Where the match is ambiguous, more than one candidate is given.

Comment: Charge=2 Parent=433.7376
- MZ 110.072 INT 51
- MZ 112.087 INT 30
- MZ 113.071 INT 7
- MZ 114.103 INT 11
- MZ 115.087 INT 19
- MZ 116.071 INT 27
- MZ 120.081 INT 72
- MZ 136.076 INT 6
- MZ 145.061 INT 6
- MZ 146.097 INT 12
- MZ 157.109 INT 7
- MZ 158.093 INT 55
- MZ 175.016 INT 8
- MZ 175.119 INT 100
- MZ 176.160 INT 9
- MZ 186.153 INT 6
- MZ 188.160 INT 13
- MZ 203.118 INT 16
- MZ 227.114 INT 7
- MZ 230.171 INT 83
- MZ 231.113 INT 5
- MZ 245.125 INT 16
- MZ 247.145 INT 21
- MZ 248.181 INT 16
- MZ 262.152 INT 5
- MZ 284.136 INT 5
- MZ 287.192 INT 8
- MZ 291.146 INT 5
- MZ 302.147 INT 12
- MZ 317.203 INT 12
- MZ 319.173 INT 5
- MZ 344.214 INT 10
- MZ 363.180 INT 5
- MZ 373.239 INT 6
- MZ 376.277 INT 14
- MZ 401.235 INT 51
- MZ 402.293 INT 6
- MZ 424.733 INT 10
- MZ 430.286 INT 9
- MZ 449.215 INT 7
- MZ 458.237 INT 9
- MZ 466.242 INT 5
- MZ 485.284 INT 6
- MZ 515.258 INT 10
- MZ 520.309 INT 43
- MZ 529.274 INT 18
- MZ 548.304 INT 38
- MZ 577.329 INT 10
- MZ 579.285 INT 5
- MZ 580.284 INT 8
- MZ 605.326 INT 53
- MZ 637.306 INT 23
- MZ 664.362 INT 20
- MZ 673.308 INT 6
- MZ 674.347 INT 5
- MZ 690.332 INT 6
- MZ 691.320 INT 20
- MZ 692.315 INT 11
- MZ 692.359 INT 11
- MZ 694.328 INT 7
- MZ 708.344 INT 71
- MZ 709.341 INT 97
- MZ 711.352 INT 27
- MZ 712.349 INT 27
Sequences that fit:
1) [TMT6plex]-GGGFGSR: very strong, 99%
Elemental formula: C34[13C]4H60N11[15N]O11; Calculated mass: 865.4609 Da; Mass error: -0.3 ppm; Matched intensity: 51%; Bond coverage: 6 of 6; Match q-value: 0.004; Termini: one end was not made by the enzyme; Residues the ladder does not order: none
Interpreted peaks:
- MZ 110.072 INT 51 (?)
- MZ 112.087 INT 30 (imm. R-NH3)
- MZ 113.071 INT 7 (?)
- MZ 114.103 INT 11 (?)
- MZ 115.087 INT 19 (?)
- MZ 116.071 INT 27 (?)
- MZ 120.081 INT 72 (imm. F)
- MZ 136.076 INT 6 (?)
- MZ 145.061 INT 6 (?)
- MZ 146.097 INT 12 (?)
- MZ 157.109 INT 7 (y1-H2O)
- MZ 158.093 INT 55 (y1-NH3)
- MZ 175.016 INT 8 (?)
- MZ 175.119 INT 100 (y1)
- MZ 176.160 INT 9 (?)
- MZ 186.153 INT 6 (?)
- MZ 188.160 INT 13 (?)
- MZ 203.118 INT 16 (?)
- MZ 227.114 INT 7 (?)
- MZ 230.171 INT 83 (cleaved tag)
- MZ 231.113 INT 5 (?)
- MZ 245.125 INT 16 (y2-NH3)
- MZ 247.145 INT 21 (?)
- MZ 248.181 INT 16 (?)
- MZ 262.152 INT 5 (y2)
- MZ 284.136 INT 5 (?)
- MZ 287.192 INT 8 (b1)
- MZ 291.146 INT 5 (?)
- MZ 302.147 INT 12 (y3-NH3)
- MZ 317.203 INT 12 (?)
- MZ 319.173 INT 5 (y3)
- MZ 344.214 INT 10 (b2)
- MZ 363.180 INT 5 (?)
- MZ 373.239 INT 6 (a3)
- MZ 376.277 INT 14 (?)
- MZ 401.235 INT 51 (b3)
- MZ 402.293 INT 6 (?)
- MZ 424.733 INT 10 (prec-H2O++)
- MZ 430.286 INT 9 (?)
- MZ 449.215 INT 7 (y4-NH3)
- MZ 458.237 INT 9 (?)
- MZ 466.242 INT 5 (y4)
- MZ 485.284 INT 6 (?)
- MZ 515.258 INT 10 (?)
- MZ 520.309 INT 43 (a4)
- MZ 529.274 INT 18 (?)
- MZ 548.304 INT 38 (b4)
- MZ 577.329 INT 10 (a5)
- MZ 579.285 INT 5 (?)
- MZ 580.284 INT 8 (y6)
- MZ 605.326 INT 53 (b5)
- MZ 637.306 INT 23 (?)
- MZ 664.362 INT 20 (a6)
- MZ 673.308 INT 6 (?)
- MZ 674.347 INT 5 (b6-H2O)
- MZ 690.332 INT 6 (?)
- MZ 691.320 INT 20 (?)
- MZ 692.315 INT 11 (?)
- MZ 692.359 INT 11 (b6)
- MZ 694.328 INT 7 (?)
- MZ 708.344 INT 71 (?)
- MZ 709.341 INT 97 (?)
- MZ 711.352 INT 27 (?)
- MZ 712.349 INT 27 (?)

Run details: The sample originates from Saccharomyces cerevisiae. Experimental condition: strain: BY4743 (diploid); material: isolated nuclei. The proteins were cleaved with trypsin. The peptides were measured on Q Exactive.